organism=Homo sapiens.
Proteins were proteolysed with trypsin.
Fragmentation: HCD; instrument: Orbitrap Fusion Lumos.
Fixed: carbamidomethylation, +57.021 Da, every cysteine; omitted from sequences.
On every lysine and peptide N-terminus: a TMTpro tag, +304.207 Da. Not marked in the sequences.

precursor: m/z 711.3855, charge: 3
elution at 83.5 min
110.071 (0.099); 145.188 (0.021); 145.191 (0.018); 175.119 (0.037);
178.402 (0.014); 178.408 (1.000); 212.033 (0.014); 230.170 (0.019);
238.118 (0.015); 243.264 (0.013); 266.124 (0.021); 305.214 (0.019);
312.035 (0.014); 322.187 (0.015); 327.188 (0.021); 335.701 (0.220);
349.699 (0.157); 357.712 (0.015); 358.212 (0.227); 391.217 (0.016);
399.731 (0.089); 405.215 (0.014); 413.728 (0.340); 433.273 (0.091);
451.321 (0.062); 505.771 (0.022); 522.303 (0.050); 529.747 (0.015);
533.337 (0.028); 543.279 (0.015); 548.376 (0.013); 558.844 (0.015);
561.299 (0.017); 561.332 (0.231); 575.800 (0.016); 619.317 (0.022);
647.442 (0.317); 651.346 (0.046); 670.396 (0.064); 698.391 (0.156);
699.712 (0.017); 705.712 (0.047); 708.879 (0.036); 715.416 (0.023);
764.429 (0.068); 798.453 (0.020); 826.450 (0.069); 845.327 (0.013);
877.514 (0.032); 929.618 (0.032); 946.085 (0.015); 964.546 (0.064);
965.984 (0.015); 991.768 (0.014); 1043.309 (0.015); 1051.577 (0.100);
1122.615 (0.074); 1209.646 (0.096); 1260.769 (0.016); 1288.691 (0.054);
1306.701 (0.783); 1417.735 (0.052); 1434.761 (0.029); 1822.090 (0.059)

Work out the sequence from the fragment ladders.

Precursor: m/z 711.3855; charge: 3+; neutral mass: 2131.135 Da.

y-ion series, C-terminus onward, starting at 19.018 (water plus a proton):
y1 175.119: +156.101 = R
y2 322.187: +147.068 = F
y4 522.303: +200.116 = a gap consistent with L/I + S, or T + V
y5 651.346: +129.043 = E
y6 764.429: +113.083 = L/I
y7 877.514: +113.085 = L/I
y8 964.546: +87.032 = S
y9 1051.577: +87.031 = S
y10 1122.615: +71.038 = A
y11 1209.646: +87.031 = S
y12 1306.701: +97.055 = P
y13 1434.761: +128.060 = Q
What remains between the final y ion and the whole peptide (MH+)? 697.38 = an open gap

From a start of one proton (1.007), the b ions read from the N-terminal end:
b1 433.273: +432.266 = Q with the terminal +304.21
b2 561.332: +128.059 = Q
b3 698.391: +137.059 = H
b4 826.450: +128.059 = Q

These singly charged ions give only part of the sequence: QQHQPSASSLLE[gap 200.116]FR. Each L may be isoleucine.

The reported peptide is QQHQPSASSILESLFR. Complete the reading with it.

SL weighs 200.116, for the gap of 200.116.
Total: 2131.135 Da calculated, 2131.135 Da from the precursor.

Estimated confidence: almost certain
Peak annotations: y12 (1306.701); b4^2 (413.728); b2 (561.332); b3^2 (349.699); b3 (698.391); y9 (1051.577); immonium H (110.071); y11 (1209.646); b1 (433.273); y10 (1122.615); b4 (826.450); y6 (764.429); a3 (670.396); y8 (964.546); y12-18 (1288.691); y13-17 (1417.735); y4 (522.303); precursor-17^3 (705.712); y5 (651.346); y1 (175.119); y13-18^2 (708.879); y7 (877.514); y13 (1434.761); a2 (533.337); b6^2 (505.771); b9-18^2 (619.317); int. QH (266.124); a4 (798.453); whole tag (305.214); b8-18^2 (575.800); int. PSASSI (543.279); y2 (322.187); b4-17^2 (405.215)